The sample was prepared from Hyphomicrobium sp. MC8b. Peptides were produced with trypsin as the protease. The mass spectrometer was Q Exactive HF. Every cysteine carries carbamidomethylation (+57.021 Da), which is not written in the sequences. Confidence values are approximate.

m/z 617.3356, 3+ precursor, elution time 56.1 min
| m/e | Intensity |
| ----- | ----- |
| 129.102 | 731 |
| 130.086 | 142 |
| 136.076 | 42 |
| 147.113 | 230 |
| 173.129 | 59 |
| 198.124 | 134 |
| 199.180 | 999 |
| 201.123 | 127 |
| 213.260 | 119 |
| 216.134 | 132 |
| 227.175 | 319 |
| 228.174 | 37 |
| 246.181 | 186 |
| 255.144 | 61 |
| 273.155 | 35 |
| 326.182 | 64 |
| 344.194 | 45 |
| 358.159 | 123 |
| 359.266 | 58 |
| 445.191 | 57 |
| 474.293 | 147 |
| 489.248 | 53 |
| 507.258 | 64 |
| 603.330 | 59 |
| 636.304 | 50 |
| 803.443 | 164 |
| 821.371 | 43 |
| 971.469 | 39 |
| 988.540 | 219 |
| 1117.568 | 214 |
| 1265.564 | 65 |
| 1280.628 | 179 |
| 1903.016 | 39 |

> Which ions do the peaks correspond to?
y1 = 147.113, y2 = 246.181, y3 = 359.266, y4 = 474.293, y5 = 603.330, y7 = 803.443, y9 = 988.540, y10 = 1117.568, y11 = 1280.628, b2 = 227.175, y1-H2O = 129.102, y1-NH3 = 130.086, a2 = 199.180, internal-SL-CO = 173.129, internal-SK-H2O = 198.124, internal-SL = 201.123, internal-SK = 216.134, internal-GSK-H2O = 255.144, internal-GSK = 273.155, internal-AGSK = 344.194, internal-LED = 358.159, internal-SLED = 445.191, immonium Y = 136.076

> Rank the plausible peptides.
LLAGSKYEGQSLEDIVK [near certain]